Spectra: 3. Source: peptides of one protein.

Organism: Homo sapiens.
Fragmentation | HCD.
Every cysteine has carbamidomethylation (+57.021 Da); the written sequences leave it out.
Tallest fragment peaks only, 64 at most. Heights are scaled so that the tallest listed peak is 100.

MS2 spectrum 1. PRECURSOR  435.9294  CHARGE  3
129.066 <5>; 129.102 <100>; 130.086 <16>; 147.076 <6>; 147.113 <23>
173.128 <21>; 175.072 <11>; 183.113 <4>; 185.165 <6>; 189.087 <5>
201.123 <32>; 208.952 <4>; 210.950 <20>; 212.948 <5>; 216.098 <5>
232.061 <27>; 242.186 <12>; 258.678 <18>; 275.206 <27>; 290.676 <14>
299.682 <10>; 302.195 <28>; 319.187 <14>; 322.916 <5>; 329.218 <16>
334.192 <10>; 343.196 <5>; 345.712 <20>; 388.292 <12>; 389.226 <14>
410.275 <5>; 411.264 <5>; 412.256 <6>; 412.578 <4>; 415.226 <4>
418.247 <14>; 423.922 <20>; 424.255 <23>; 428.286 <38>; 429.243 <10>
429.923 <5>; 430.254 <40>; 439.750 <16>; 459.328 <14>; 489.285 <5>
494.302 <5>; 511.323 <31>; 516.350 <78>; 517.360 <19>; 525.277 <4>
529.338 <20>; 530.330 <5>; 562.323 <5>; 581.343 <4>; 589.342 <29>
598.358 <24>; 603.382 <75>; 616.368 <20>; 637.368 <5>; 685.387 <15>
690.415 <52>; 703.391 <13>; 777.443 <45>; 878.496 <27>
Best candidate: KSLVTSSSGALKK
Estimated confidence: near certain
Fragment ions: int(GA) at 129.066; y1-H2O at 129.102; y1-NH3 at 130.086; int(SS-CO) at 147.076; y1 at 147.113; int(SL-CO) at 173.128; int(SS) at 175.072; int(SL-H2O) at 183.113; int(TS) at 189.087; int(SL) at 201.123; int(SGA) at 216.098; int(LK) at 242.186; y5^2 at 258.678; y2 at 275.206; b6-H2O^2 at 299.682; y6^2 at 302.195; b3 at 329.218; b7-H2O^2 at 343.196; y7^2 at 345.712; y3 at 388.292; y8^2 at 389.226; b4-H2O at 410.275; b4-NH3 at 411.264; b9-H2O^2 at 415.226; b4 at 428.286; precursor-H2O^3 at 429.923; precursor-NH3^3 at 430.254; y9^2 at 439.750; y4 at 459.328; y10^2 at 489.285; b5-H2O at 511.323; y5 at 516.350; b5 at 529.338; y12^2 at 589.342; b6-H2O at 598.358; y6 at 603.382; b6 at 616.368; b7-H2O at 685.387; y7 at 690.415; b7 at 703.391; y8 at 777.443; y9 at 878.496

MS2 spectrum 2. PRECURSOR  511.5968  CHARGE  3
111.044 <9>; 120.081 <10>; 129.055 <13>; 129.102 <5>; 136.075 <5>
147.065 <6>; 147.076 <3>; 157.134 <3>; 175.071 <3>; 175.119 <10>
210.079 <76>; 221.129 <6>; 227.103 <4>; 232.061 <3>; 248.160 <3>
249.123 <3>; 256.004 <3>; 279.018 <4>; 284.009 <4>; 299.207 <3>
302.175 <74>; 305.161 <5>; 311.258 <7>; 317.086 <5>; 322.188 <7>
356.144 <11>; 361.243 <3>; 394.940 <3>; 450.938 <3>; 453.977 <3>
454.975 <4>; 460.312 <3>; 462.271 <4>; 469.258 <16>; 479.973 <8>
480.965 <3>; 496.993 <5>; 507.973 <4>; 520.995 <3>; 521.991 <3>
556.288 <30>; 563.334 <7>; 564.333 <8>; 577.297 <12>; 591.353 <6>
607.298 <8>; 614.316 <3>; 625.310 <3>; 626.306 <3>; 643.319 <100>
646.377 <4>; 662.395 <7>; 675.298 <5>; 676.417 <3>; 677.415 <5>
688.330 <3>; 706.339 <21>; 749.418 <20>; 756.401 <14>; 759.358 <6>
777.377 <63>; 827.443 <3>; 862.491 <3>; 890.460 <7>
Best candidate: KGIYDEAISSFFR
Estimated confidence: near certain
Fragment ions: Imm-F at 120.081; Imm-Y at 136.075; int(SS-CO) at 147.076; int(SS) at 175.071; y1 at 175.119; b3 at 299.207; y2-NH3 at 305.161; y2 at 322.188; b4 at 462.271; y3 at 469.258; y4 at 556.288; b5 at 577.297; y5-H2O at 625.310; y5 at 643.319; b6-H2O at 688.330; b6 at 706.339; y6 at 756.401; b7 at 777.377; y7 at 827.443; b8 at 890.460

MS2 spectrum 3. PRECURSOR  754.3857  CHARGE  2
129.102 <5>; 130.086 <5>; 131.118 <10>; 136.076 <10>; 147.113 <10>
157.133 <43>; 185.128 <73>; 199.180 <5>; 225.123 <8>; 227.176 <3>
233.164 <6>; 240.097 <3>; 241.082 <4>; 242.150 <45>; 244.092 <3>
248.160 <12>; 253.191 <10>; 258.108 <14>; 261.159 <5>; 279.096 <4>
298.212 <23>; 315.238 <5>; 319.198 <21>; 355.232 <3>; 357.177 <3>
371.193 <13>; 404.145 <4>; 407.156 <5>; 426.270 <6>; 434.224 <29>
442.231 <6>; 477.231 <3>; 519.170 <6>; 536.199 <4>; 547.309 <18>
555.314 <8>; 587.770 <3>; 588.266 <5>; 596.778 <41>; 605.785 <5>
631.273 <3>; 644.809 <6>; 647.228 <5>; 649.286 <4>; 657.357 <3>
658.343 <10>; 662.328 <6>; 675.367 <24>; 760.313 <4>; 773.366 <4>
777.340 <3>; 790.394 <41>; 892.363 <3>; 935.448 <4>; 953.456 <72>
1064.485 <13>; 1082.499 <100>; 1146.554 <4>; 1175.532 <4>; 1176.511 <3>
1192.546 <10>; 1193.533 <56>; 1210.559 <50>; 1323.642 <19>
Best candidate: ALIQEYDQLDATK
Estimated confidence: near certain
Fragment ions: y1-H2O at 129.102; y1-NH3 at 130.086; Imm-Y at 136.076; y1 at 147.113; a2 at 157.133; b2 at 185.128; int(LI-CO) at 199.180; int(LI) at 227.176; int(QE-H2O) at 240.097; int(IQ) at 242.150; int(DQ) at 244.092; y2 at 248.160; int(QE) at 258.108; int(YD) at 279.096; b3 at 298.212; y3 at 319.198; int(LIQ) at 355.232; int(DQL) at 357.177; int(IQE) at 371.193; int(YDQ) at 407.156; b4 at 426.270; y4 at 434.224; y8^2 at 477.231; int(QEYD) at 536.199; y5 at 547.309; b5 at 555.314; y10-H2O^2 at 596.778; y10^2 at 605.785; y6-H2O at 657.357; y6-NH3 at 658.343; y11^2 at 662.328; y6 at 675.367; y7-NH3 at 773.366; y7 at 790.394; y8-H2O at 935.448; y8 at 953.456; y9-H2O at 1064.485; y9 at 1082.499; y10-H2O at 1192.546; y10-NH3 at 1193.533; y10 at 1210.559; y11 at 1323.642

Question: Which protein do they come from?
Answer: Tubulin epsilon chain (TUBE1, Q9UJT0).

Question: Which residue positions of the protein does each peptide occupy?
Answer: KGIYDEAISSFFR (34-46), KSLVTSSSGALKK (237-249), ALIQEYDQLDATK (449-461).

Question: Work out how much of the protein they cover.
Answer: Coverage = 39/475 residues = 8%.